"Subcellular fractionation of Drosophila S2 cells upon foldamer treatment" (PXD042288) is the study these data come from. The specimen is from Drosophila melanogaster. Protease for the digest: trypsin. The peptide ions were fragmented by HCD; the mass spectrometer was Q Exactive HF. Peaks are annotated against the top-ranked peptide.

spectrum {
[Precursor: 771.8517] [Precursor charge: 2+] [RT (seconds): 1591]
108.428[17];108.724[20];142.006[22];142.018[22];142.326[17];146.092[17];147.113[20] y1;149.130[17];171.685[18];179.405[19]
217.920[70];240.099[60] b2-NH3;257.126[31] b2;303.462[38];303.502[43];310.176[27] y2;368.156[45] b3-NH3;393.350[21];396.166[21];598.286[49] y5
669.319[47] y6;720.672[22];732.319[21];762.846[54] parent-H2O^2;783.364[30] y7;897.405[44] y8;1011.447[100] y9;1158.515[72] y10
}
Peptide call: QQQFNNNASSNYK - near certain, 99%
Mods: none | Intensity explained: 59% | Bonds covered: 9 of 12 | Protein match: LD07162p (vig, Q9V426) | Measured neutral mass: 1541.689 Da | Order not fixed by the main ion series: S9-N11